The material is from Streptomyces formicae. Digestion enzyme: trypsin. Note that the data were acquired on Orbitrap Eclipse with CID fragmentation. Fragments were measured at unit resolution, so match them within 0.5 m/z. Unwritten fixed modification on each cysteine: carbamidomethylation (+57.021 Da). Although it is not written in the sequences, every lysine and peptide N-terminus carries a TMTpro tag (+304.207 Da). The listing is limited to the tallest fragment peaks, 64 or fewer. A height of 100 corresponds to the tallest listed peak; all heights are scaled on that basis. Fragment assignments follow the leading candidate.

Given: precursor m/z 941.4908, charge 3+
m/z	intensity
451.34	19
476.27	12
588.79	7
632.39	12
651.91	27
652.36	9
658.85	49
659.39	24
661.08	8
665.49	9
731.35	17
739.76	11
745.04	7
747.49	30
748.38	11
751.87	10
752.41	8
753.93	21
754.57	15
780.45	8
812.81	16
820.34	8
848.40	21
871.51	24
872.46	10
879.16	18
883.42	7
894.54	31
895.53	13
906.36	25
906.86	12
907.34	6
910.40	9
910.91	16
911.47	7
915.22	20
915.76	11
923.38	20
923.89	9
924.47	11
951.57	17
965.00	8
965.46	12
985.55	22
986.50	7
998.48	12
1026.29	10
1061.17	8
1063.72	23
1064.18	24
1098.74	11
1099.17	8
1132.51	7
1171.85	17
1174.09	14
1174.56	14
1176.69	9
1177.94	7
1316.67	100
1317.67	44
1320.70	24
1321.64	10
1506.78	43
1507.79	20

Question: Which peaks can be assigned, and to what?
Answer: y(4) 476.27, b(8)²⁺ 588.79, y(12)²⁺ 658.85, b(10)²⁺ 661.08, b(11)-H2O²⁺ 745.04, b(4) 747.49, b(4) 13C 748.38, y(13)²⁺ 751.87, b(11)²⁺ 753.93, y(14)²⁺ 780.45, y(8) 871.51, y(8) 13C 872.46, b(5) 894.54, b(5) 13C 895.53, b(6) 951.57, y(18)²⁺ 965.46, y(9) 985.55, y(9) 13C 986.50, y(10) 1132.51, b(19)²⁺ 1174.09, b(8) 1176.69, y(12) 1316.67, y(12) 13C 1317.67, b(10) 1320.70, b(10) 13C 1321.64, b(11) 1506.78, b(11) 13C 1507.79

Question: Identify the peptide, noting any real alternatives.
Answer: TELVFGPQSGWPSFNPAQVAETR [probable, 90%]

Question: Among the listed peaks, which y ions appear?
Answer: y4, y8, y9, y10, y12, y13, y14 and y18.

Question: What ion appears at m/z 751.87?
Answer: m/z 751.87 corresponds to y(13)²⁺, i.e. the last 13 residues (WPSFNPAQVAETR), charge 2+.

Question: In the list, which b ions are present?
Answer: b4, b5, b6, b8, b10, b11 and b19.

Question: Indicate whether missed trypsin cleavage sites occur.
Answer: Zero missed sites.